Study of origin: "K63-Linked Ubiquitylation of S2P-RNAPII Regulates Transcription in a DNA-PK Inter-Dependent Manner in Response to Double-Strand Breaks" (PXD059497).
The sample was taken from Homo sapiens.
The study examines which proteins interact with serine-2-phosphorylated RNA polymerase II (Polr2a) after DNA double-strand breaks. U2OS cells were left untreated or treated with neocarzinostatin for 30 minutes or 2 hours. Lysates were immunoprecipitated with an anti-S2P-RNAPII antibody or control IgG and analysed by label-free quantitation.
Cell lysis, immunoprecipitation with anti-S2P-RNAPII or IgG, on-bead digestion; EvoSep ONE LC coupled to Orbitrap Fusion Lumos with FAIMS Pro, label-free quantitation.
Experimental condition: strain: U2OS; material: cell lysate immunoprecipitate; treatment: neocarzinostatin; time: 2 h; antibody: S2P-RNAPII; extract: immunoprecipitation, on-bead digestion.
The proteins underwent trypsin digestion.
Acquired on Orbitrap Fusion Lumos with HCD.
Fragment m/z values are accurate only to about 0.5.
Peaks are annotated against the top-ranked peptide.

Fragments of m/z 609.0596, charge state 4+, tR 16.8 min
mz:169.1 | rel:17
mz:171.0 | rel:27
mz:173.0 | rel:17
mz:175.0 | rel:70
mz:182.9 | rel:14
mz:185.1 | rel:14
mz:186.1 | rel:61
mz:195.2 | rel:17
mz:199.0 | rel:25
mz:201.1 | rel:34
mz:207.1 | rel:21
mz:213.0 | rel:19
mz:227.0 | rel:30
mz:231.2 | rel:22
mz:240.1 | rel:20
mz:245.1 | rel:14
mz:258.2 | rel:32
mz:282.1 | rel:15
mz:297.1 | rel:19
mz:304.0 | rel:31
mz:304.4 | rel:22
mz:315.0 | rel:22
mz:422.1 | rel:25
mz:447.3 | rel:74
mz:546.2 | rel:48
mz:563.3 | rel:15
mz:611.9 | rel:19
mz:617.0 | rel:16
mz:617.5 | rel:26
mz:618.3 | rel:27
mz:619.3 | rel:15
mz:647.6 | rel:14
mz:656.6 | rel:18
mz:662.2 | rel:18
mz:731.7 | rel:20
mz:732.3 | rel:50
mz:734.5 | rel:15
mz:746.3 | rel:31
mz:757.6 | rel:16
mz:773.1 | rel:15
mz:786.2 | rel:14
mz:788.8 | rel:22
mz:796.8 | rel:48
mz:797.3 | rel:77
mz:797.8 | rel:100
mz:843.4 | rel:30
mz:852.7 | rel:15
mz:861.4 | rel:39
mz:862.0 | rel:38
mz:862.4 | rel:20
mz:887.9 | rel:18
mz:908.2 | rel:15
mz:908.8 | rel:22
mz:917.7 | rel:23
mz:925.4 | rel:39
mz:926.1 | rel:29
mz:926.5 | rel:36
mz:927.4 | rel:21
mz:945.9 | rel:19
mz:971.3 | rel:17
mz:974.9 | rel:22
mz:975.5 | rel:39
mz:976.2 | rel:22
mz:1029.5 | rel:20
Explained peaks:
ion	m/z
y1 +R	175.0
y2 +E	304.0
y5 +TKE	662.2
y12²⁺	797.3
y13²⁺ +E	861.4
y14²⁺ +Q	925.4
y14³⁺	617.5
y15²⁺ +V	974.9
b2 +GK	186.1
b3 +E	315.0
b2-NH3	169.1
b3-H2O	297.1
Top candidate: GKEAVVQEPERSWFQTKEER (confidence 99%)
Modifications: none
Formula: C106H165N31O35
Monoisotopic mass: 2432.2084 Da
Error: +0.4 ppm
Explained intensity: 25%
Backbone bonds with an ion: 9 of 19
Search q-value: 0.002